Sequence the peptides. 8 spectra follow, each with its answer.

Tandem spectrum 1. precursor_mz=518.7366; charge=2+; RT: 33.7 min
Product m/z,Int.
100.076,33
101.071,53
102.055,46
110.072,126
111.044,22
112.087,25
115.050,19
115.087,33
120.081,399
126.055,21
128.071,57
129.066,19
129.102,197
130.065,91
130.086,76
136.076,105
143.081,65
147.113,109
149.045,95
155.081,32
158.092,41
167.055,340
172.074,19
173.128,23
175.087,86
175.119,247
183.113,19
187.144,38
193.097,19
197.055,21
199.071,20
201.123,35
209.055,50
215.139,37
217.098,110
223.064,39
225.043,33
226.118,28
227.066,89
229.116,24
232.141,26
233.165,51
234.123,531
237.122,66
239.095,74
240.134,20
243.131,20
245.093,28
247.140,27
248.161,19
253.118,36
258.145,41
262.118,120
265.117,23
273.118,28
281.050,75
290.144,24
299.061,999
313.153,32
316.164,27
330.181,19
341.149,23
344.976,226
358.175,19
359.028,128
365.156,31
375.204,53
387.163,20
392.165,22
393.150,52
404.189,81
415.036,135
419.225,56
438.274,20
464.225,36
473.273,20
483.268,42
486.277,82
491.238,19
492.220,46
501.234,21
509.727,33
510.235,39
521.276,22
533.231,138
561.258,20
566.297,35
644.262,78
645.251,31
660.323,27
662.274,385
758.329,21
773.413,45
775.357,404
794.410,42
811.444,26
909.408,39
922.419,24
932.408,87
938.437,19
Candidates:
* NFIEENDR	0.99
PTMs: none
Monoisotopic mass: 1035.4621 Da
Annotated peaks: a2 at 234.123, y6 at 775.357, immonium F at 120.081, y5 at 662.274, y1 at 175.119, y4 at 533.231, b2 at 262.118, y3 at 404.189, y5-H2O at 644.262, b3 at 375.204, immonium E at 102.055, y1-NH3 at 158.092, p-H2O++ at 509.727, y5-NH3 at 645.251, y2-NH3 at 273.118, b2-NH3 at 245.093, immonium R-NH3 at 112.087, y7 at 922.419, y2 at 290.144, y6-NH3 at 758.329, y3-NH3 at 387.163, b3-NH3 at 358.175

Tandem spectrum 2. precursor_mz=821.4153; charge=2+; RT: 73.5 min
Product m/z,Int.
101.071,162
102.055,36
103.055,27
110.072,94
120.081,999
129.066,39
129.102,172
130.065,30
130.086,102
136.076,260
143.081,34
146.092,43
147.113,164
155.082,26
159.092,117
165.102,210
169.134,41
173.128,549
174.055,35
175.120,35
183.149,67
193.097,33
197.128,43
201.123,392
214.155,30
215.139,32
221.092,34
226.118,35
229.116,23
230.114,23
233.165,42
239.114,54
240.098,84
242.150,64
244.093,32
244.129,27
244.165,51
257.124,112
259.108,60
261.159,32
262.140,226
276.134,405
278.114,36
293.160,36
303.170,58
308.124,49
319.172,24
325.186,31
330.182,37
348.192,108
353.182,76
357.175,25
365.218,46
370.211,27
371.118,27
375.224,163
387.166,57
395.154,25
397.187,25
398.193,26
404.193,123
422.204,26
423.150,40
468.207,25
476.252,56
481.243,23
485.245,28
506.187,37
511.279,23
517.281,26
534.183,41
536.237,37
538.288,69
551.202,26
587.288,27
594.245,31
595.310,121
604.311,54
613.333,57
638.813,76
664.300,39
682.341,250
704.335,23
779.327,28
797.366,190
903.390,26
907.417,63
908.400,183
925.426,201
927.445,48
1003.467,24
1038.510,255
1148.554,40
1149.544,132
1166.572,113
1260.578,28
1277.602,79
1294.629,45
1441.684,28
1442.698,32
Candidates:
* SLFQQIQDSGYLDK	0.90
PTMs: none
Monoisotopic mass: 1640.8046 Da
Source protein: Caprin homolog (Capr, Q9I7D3)
Annotated peaks: immonium F at 120.081, a2 at 173.128, internal-FQ at 276.134, b2 at 201.123, immonium Y at 136.076, y9 at 1038.510, y6 at 682.341, y2 at 262.140, y8 at 925.426, y7 at 797.366, y8-NH3 at 908.400, y1-H2O at 129.102, y1 at 147.113, y3 at 375.224, immonium Q at 101.071, y10-NH3 at 1149.544, internal-FQQ at 404.193, y5 at 595.310, y10 at 1166.572, internal-QQ at 257.124, b3 at 348.192, y1-NH3 at 130.086, y11-NH3 at 1277.602, y11-H2O++ at 638.813, y4 at 538.288, internal-QI at 242.150, y8-H2O at 907.417, b4 at 476.252, b5 at 604.311, internal-SGY at 308.124, y11 at 1294.629, internal-LF-CO at 233.165, y10-H2O at 1148.554, internal-DSGY at 423.150, b3-H2O at 330.182, internal-GY at 221.092, internal-GY-CO at 193.097, internal-QD at 244.093, y12 isotope at 1442.698, internal-LF at 261.159, internal-QI-CO at 214.155, y12 at 1441.684, b5-NH3 at 587.288, internal-QQI at 370.211, y2-H2O at 244.129, internal-LFQQ at 517.281, internal-IQD at 357.175, internal-LD at 229.116

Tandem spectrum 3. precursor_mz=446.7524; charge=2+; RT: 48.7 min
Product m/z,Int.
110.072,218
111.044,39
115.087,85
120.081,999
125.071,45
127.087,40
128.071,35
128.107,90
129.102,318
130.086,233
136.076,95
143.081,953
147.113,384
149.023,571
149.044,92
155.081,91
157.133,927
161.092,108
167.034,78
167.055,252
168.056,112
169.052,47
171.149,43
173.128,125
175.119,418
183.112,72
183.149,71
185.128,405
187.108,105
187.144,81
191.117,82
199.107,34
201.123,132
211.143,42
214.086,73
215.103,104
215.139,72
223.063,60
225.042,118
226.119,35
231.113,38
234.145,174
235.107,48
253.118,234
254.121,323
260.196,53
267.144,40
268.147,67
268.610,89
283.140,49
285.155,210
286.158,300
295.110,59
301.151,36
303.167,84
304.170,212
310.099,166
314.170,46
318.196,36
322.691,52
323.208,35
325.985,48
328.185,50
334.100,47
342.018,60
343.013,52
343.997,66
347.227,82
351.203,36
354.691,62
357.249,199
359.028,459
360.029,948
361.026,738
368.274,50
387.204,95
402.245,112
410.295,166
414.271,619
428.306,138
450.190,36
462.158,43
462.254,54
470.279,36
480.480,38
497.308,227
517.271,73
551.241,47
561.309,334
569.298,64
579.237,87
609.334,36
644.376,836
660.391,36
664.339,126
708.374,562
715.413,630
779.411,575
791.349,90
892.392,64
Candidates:
* LAFM(+15.99)GPLK	0.99
PTMs: oxidation on M4
Monoisotopic mass: 891.4888 Da
Annotated peaks: immonium F at 120.081, a2 at 157.133, y6-CH4SO at 644.376, y7-CH4SO at 715.413, y4 at 414.271, y7 at 779.411, y6 at 708.374, b2 at 185.128, y1 at 147.113, y5 at 561.309, y1-H2O at 129.102, y1-NH3 at 130.086, y5-CH4SO at 497.308, y3 at 357.249, y6++ at 354.691, y2 at 260.196, y6-CH4SO++ at 322.691

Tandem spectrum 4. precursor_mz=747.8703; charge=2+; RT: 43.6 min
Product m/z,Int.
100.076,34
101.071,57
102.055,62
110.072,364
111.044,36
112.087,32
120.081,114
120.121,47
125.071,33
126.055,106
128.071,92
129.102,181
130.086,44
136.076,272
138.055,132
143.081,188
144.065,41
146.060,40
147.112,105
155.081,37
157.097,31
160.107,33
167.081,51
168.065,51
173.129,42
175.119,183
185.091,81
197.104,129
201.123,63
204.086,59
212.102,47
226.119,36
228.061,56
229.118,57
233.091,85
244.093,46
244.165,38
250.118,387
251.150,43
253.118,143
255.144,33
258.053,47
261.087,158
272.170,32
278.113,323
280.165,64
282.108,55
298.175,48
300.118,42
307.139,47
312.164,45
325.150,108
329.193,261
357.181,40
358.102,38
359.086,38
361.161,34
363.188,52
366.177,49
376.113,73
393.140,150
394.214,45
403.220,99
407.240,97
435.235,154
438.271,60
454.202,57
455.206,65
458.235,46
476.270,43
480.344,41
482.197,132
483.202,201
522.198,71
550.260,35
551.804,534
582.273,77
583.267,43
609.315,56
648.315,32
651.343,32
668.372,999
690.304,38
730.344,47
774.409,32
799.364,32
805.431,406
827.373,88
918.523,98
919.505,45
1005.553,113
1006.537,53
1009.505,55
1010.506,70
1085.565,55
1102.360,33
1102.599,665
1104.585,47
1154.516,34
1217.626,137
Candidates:
* NYDPSLHPLEGPR	0.99
PTMs: none
Monoisotopic mass: 1493.7263 Da
Annotated peaks: y6 at 668.372, y10 at 1102.599, y10++ at 551.804, y7 at 805.431, a2 at 250.118, immonium H at 110.072, b2 at 278.113, immonium Y at 136.076, y3 at 329.193, y1 at 175.119, b2-NH3 at 261.087, internal-PSLH at 435.235, b3 at 393.140, y11 at 1217.626, y9 at 1005.553, y7++ at 403.220, y8 at 918.523, b7 at 827.373, internal-PS at 185.091, b3-NH3 at 376.113, internal-PSL-H2O at 280.165, internal-SL at 201.123, immonium E at 102.055, b8-NH3++ at 454.202, y11++ at 609.315, y10-NH3 at 1085.565, internal-DPS-H2O at 282.108, internal-PS-H2O at 167.081, internal-PSL at 298.175, y4 at 458.235, y3-NH3 at 312.164, y7-H2O++ at 394.214, internal-LH at 251.150, internal-DPS at 300.118, internal-SL-CO at 173.129, b6 at 690.304, internal-GP at 155.081, y2-NH3 at 255.144, y2 at 272.170, immonium R-NH3 at 112.087, y6-NH3 at 651.343, internal-PS-CO at 157.097

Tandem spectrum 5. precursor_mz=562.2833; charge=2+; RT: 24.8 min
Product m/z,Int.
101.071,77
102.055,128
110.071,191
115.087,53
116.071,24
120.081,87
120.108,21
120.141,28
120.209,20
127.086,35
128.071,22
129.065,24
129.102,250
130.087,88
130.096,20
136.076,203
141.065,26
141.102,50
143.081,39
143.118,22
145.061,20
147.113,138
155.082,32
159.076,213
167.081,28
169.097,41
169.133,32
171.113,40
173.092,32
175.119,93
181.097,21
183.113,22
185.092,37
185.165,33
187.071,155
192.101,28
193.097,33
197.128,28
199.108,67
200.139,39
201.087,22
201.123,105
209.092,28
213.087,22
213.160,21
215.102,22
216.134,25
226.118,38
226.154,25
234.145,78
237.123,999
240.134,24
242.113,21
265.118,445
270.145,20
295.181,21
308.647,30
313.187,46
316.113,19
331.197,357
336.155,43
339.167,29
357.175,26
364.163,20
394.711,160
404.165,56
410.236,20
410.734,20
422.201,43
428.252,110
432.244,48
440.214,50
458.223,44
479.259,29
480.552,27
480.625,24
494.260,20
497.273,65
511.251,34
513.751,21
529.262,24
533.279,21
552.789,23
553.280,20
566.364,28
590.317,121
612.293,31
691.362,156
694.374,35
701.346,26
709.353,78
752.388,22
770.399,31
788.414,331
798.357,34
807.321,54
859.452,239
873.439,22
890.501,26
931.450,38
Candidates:
* TYAPTGTTPSK	0.99
PTMs: none
Monoisotopic mass: 1122.5557 Da
Source protein: Kinesin-like protein Klp61F (Klp61F, P46863)
Annotated peaks: a2 at 237.123, b2 at 265.118, y3 at 331.197, y8 at 788.414, y1-H2O at 129.102, y9 at 859.452, internal-TG at 159.076, immonium Y at 136.076, y8++ at 394.711, y7 at 691.362, y1 at 147.113, y6 at 590.317, y1-NH3 at 130.087, y2 at 234.145, internal-PT at 199.108, internal-AP-CO at 141.102, y4 at 432.244, y3-H2O at 313.187, internal-PTGTT at 458.223, b3 at 336.155, internal-AP at 169.097, internal-PT-CO at 171.113, internal-PS at 185.092, y8-H2O at 770.399, internal-PS-H2O at 167.081, internal-TG-H2O at 141.065, internal-PTGT at 357.175, y2-H2O at 216.134, internal-PT-H2O at 181.097, p-H2O++ at 553.280, internal-APT at 270.145

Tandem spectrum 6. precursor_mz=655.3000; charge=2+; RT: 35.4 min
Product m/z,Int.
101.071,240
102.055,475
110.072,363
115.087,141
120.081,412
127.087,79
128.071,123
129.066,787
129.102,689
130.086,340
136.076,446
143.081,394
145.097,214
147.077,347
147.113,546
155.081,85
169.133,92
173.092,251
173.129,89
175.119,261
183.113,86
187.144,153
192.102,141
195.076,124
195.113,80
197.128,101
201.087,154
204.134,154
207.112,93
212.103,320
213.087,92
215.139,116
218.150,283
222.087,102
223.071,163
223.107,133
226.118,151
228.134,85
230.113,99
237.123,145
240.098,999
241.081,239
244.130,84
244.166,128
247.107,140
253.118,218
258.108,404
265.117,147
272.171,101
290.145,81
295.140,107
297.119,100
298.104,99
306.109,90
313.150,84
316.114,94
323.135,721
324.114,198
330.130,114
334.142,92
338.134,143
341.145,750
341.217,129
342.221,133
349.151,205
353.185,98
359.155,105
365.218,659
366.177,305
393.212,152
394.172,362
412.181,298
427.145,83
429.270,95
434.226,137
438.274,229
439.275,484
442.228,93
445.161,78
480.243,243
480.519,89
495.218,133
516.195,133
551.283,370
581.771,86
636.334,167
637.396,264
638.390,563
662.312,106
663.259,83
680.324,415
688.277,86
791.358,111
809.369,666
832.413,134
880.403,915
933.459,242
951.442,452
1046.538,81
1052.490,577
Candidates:
* EQTAAEEADFAK	0.99
PTMs: none
Monoisotopic mass: 1308.5834 Da
Source protein: Protein KRI1 homolog (CG5645, Q9VTU0)
Annotated peaks: b2-H2O at 240.098, y8 at 880.403, b3-H2O at 341.145, y1-H2O at 129.102, y7 at 809.369, y3 at 365.218, y10 at 1052.490, y1 at 147.113, a1 at 102.055, y9 at 951.442, y6 at 680.324, immonium F at 120.081, b2 at 258.108, internal-AA at 143.081, y5 at 551.283, y1-NH3 at 130.086, b4-H2O at 412.181, y2 at 218.150, internal-TA at 173.092, y4 at 480.243, immonium Q at 101.071, b2-NH3 at 241.081, internal-TA-CO at 145.097, internal-AE at 201.087, internal-TAA-H2O at 226.118, internal-AA-CO at 115.087, internal-AEE at 330.130, y7-H2O at 791.358, y6-H2O at 662.312, b3 at 359.155, internal-EAD-H2O at 298.104, a2 at 230.113, internal-EAD at 316.114, internal-ADF at 334.142, y11-H2O++ at 581.771, internal-TA-H2O at 155.081, internal-TAA at 244.130

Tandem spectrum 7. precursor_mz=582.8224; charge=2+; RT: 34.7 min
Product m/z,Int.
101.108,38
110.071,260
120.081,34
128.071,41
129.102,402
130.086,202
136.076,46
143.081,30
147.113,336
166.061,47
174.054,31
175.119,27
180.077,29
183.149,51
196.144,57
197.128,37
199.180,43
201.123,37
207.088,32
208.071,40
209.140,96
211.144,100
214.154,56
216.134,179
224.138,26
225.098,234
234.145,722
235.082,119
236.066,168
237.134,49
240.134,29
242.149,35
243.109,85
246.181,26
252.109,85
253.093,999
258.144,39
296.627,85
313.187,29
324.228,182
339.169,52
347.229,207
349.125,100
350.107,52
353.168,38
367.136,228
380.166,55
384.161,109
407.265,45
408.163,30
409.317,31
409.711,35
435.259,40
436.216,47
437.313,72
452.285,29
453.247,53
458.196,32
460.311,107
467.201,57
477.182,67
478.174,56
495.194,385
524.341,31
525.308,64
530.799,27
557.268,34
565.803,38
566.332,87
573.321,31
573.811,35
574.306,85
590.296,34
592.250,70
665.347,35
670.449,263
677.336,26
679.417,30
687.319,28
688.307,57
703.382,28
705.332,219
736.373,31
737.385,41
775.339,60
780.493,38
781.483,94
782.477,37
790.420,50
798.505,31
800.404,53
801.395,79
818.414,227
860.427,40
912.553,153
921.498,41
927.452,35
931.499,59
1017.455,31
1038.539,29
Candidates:
* DHNQPLLISK	0.99
PTMs: none
Monoisotopic mass: 1163.6299 Da
Source protein: Protein piwi (piwi, Q9VKM1)
Annotated peaks: b2 at 253.093, y2 at 234.145, y1-H2O at 129.102, b4 at 495.194, y1 at 147.113, y6 at 670.449, immonium H at 110.071, a2 at 225.098, b3 at 367.136, b7 at 818.414, b6 at 705.332, y3 at 347.229, y1-NH3 at 130.086, internal-PLL at 324.228, y2-H2O at 216.134, y8 at 912.553, b2-H2O at 235.082, y4 at 460.311, b3-H2O at 349.125, internal-PL at 211.144, y7-NH3 at 781.483, p-NH3++ at 574.306, internal-HN at 252.109, b5++ at 296.627, internal-NQ at 243.109, b7-NH3 at 801.395, internal-PLLI at 437.313, b5 at 592.250, b4-H2O at 477.182, y9++ at 525.308, b8 at 931.499, b6-NH3 at 688.307, a4 at 467.201, internal-HNQ at 380.166, internal-NQPL at 453.247, b7-H2O at 800.404, b3-NH3 at 350.107, internal-PL-CO at 183.149, a7 at 790.420, immonium K at 101.108, b6++ at 353.168, y7-H2O at 780.493, internal-IS at 201.123, p-H2O++ at 573.811, b7++ at 409.711, internal-PLLIS at 524.341, y7 at 798.505, internal-QPLL at 452.285, b6-H2O at 687.319, a6 at 677.336

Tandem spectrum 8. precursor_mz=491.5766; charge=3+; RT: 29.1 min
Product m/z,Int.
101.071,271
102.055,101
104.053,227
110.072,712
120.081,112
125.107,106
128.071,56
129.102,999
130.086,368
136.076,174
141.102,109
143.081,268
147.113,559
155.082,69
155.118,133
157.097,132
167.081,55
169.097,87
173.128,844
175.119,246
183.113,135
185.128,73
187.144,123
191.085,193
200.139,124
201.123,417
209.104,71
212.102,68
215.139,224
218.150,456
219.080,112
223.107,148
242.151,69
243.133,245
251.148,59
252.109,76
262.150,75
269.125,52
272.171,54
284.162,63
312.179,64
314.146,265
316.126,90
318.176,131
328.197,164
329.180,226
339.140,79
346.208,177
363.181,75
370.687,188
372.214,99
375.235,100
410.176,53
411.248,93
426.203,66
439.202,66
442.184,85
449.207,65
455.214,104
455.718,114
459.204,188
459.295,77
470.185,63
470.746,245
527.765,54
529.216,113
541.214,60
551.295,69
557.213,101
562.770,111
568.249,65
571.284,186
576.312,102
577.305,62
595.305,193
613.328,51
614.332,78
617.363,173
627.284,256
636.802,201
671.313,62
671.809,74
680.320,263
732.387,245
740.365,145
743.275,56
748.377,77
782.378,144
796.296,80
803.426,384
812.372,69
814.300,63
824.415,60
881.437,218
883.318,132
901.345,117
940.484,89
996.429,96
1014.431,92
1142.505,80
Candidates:
* LSMSNHADGTIQAK	0.99
PTMs: none
Monoisotopic mass: 1471.7089 Da
Annotated peaks: y1-H2O at 129.102, a2 at 173.128, immonium H at 110.072, y1 at 147.113, y2 at 218.150, b2 at 201.123, y8 at 803.426, y1-NH3 at 130.086, immonium Q at 101.071, y13++ at 680.320, y9++ at 470.746, y7 at 732.387, immonium M at 104.053, y3-NH3 at 329.180, internal-TI at 215.139, y12++ at 636.802, internal-SM-CO at 191.085, y11++ at 571.284, y3 at 346.208, y6 at 617.363, y3-H2O at 328.197, b2-H2O at 183.113, y2-H2O at 200.139, internal-TI-CO at 187.144, internal-SM at 219.080, y11-NH3++ at 562.770, b10 at 1014.431, y9 at 940.484, internal-SNH at 339.140, y4 at 459.295, internal-NH at 252.109, y13-NH3++ at 671.809, internal-HA at 209.104, internal-IQ at 242.151, y13-H2O++ at 671.313, y10++ at 527.765, internal-SNHA at 410.176

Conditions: Source species: Drosophila melanogaster. Digested with trypsin. Note that the data were acquired on Q Exactive with HCD fragmentation.